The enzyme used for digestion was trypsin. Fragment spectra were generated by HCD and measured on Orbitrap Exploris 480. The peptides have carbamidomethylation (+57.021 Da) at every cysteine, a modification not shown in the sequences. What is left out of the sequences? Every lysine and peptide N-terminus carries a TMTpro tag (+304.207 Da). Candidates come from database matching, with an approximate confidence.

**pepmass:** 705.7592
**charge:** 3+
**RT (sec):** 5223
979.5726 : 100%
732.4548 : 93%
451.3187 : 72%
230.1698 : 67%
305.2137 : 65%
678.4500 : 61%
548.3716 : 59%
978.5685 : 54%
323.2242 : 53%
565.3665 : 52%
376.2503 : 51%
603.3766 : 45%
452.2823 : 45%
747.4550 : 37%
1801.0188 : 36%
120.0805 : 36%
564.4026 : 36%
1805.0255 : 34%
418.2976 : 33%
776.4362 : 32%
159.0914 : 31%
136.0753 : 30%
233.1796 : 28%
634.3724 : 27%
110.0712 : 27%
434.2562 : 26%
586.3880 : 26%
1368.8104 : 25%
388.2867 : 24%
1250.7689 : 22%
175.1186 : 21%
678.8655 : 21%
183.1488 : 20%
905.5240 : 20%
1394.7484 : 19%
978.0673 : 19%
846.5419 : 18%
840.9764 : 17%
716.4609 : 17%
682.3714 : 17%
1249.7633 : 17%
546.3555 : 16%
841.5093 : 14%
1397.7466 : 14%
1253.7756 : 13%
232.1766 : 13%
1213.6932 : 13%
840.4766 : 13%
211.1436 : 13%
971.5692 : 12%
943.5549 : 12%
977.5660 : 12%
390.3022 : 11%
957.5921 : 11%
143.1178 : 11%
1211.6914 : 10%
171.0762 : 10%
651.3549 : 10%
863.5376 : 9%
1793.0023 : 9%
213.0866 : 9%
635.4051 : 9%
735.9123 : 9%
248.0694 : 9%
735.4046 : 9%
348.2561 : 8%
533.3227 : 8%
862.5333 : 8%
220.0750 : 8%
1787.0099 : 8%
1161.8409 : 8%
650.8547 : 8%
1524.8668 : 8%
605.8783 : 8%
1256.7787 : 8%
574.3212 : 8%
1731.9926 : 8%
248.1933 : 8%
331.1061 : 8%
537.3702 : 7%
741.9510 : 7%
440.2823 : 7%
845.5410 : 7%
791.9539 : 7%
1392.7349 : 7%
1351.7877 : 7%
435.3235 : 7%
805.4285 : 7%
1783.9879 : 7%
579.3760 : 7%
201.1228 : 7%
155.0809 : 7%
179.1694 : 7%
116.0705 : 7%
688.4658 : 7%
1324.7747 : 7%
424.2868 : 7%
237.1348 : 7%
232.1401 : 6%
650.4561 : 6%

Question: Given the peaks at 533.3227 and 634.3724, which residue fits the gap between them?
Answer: The observed gap, 101.0497, agrees with the residue mass of threonine (T), 101.0477.

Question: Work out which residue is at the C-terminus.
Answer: The residue is lysine (K).

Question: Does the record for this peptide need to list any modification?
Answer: Yes. What should be reported: deamidation on Q10.

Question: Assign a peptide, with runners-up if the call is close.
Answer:
1) EVTLPLPRPQ[Deamidated]DLK - good, 95%

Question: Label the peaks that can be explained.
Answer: 305.2137: tag ion, 434.2562: b1, 451.3187: y1, 533.3227: b2, 564.4026: y2, 605.8783: b8^2, 634.3724: b3, 747.4550: b4, 776.4362: b11^2, 841.5093: y12^2, 905.5240: y5, 957.5921: b6, 1351.7877: y9-NH3, 1368.8104: y9